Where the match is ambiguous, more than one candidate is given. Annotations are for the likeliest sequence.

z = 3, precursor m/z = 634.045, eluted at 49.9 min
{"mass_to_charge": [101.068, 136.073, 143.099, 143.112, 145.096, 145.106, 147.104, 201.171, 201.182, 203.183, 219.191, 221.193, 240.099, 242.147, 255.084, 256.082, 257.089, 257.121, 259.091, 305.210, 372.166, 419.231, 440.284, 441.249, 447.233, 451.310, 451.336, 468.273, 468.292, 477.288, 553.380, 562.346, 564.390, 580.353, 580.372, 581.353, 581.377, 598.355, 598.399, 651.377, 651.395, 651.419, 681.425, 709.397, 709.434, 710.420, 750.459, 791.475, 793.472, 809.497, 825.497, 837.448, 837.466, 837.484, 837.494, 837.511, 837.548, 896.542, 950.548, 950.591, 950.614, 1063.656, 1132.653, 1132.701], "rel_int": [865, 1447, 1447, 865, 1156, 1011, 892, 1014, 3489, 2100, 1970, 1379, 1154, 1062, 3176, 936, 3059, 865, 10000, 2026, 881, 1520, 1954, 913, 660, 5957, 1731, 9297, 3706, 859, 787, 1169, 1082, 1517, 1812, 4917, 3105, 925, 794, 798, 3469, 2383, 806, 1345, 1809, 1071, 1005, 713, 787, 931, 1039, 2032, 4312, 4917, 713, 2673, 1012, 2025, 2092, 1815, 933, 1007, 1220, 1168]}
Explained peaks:
  451.310 y1 +K[+304.2054]
  580.353 y2 +E
  651.395 y3 +A
  750.459 y4 +V
  837.494 y5 +S
  950.591 y6 +L
  468.273 b1 +[+304.2054]-Y
  581.353 b2 +I
  837.484 b4 +QQ
  950.548 b5 +L
  1063.656 b6 +L
  562.346 y2-H2O
  651.377 y9-H2O(2+)
  1132.653 b7-H2O
  440.284 a1
  681.425 a3
  136.073 Imm-Y
  305.210 whole tag
Candidates, best first:
#1 [+304.2054]-YIQQLLSVAEK[+304.2054] - 0.99
Calculated monoisotopic mass: 1899.1291 Da; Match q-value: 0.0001; Neutral mass: 1899.113 Da; Stretches of unproven order: none

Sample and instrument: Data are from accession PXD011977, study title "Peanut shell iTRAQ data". Sample organism: Arachis hypogaea. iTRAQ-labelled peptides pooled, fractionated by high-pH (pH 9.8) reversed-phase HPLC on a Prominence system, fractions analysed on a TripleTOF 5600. Sample details: run type: fraction series; material: shell; extract: high-pH reversed-phase peptide fraction; itraq channels: mixed treatment conditions. The sample was digested using trypsin. Spectra from TripleTOF 5600.